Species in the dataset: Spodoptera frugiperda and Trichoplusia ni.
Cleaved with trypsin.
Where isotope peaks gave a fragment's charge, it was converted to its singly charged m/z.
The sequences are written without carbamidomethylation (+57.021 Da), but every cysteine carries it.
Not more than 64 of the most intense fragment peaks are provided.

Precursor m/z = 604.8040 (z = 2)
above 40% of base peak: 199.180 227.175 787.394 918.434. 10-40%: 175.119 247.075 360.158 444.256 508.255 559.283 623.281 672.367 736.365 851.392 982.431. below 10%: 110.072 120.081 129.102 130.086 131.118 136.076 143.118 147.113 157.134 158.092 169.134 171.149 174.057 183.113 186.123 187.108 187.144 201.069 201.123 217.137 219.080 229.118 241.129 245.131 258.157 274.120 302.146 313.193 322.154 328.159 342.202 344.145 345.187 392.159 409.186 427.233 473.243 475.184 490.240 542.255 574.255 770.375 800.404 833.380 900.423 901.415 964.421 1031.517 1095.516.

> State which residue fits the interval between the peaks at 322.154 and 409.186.
Taking the difference yields 87.032, in agreement with serine (S), residue mass 87.032.

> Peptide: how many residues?
10 residues long.

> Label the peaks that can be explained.
175.119  y1
322.154  y2
409.186  y3
508.255  y4
623.281  y5
736.365  y6
851.392  y7
982.431  y8
1095.516  y9
227.175  b2
473.243  b4
158.092  y1-NH3
258.157  y2-CH4SO
345.187  y3-CH4SO
392.159  y3-NH3
444.256  y4-CH4SO
490.240  y4-H2O
559.283  y5-CH4SO
672.367  y6-CH4SO
787.394  y7-CH4SO
833.380  y7-H2O
918.434  y8-CH4SO
964.421  y8-H2O
1031.517  y9-CH4SO
199.180  a2
187.108  internal-VS
201.123  internal-DL-CO
217.137  internal-LM-CO
219.080  internal-MD-CO
229.118  internal-DL
245.131  internal-LM
247.075  internal-MD
344.145  internal-DLD
360.158  internal-LMD
475.184  internal-MDLD

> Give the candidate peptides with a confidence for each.
1. LLMDLDVSM(+15.99)R, firm

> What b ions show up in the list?
b2 and b4.

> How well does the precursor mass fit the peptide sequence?
The calculated m/z is 604.8043, so the error is -0.5 ppm.

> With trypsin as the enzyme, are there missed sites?
There are none.